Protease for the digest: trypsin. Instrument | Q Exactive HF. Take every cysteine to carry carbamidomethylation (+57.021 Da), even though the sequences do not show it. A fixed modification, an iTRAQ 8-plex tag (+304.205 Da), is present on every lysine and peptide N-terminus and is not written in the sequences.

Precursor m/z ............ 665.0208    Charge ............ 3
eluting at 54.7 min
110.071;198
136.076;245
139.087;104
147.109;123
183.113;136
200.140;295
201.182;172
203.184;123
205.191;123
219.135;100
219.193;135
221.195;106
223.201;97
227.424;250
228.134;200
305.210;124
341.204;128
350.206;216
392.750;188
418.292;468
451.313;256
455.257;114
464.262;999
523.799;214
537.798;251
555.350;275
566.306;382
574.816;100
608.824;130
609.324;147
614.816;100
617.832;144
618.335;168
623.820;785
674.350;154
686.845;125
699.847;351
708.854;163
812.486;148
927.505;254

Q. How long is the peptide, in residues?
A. It contains 16 residues.

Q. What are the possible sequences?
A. LHSGIDFGDTSIINLS (0.99)

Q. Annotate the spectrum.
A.
219.135  y2
418.292  b1
555.350  b2
350.206  b4++
812.486  b5
927.505  b6
464.262  b6++
537.798  b7++
566.306  b8++
623.820  b9++
674.350  b10++
341.204  b4-H2O++
455.257  b6-H2O++
614.816  b9-H2O++
708.854  b11-H2O++
200.140  internal-IN-CO
228.134  internal-IN
110.071  imm. H
305.210  intact tag

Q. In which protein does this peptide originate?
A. Isoaspartyl peptidase/L-asparaginase (ASRGL1, A0A452FZP6), residues 294 to 309.

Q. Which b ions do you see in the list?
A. b1, b2, b4, b5, b6, b7, b8, b9 and b10.

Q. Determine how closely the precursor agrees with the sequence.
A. theoretical_mz=665.0230; error=-3.3 ppm.

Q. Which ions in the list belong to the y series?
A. y2.